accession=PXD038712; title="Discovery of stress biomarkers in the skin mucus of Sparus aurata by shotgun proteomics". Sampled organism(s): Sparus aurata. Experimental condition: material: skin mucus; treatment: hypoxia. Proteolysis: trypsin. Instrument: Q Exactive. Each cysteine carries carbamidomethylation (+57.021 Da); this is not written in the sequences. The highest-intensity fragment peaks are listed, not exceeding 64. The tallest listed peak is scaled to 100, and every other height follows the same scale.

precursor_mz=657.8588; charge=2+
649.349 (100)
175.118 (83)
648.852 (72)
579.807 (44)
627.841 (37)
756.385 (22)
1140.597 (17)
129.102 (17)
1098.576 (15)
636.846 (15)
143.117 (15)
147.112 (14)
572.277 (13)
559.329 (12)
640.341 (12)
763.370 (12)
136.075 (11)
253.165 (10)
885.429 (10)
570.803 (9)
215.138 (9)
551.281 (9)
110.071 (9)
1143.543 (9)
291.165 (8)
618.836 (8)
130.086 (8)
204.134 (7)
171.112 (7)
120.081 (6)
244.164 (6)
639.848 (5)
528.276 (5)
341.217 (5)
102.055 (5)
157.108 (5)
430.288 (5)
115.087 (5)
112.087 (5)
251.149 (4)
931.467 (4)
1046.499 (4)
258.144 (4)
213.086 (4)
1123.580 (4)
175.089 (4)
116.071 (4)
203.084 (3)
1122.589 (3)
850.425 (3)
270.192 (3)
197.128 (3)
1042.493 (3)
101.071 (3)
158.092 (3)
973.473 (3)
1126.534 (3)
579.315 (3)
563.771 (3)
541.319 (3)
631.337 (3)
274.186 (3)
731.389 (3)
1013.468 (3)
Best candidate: LREELDEVRR - 99%
Modifications: none
Elemental formula: C54H95N19O19
Calculated monoisotopic mass: 1313.7052 Da
Error: -1.6 ppm
Bond coverage: 5 of 9
Protein match: Periplakin (PPL, A0A671V0I1)
Location: 1014-1023
Organism: Sparus aurata
Explained peaks: imm E at 102.055, imm R-17 at 112.087, y1-18 at 157.108, y1-17 at 158.092, y1 at 175.118, b2-17 at 253.165, b2 at 270.192, y3 at 430.288, b4 at 528.276, y4-18 at 541.319, y4 at 559.329, b9^2 at 570.803, prec-18^2 at 648.852, prec-17^2 at 649.349, b6 at 756.385, b7 at 885.429, b9-18 at 1122.589, b9-17 at 1123.580, b9 at 1140.597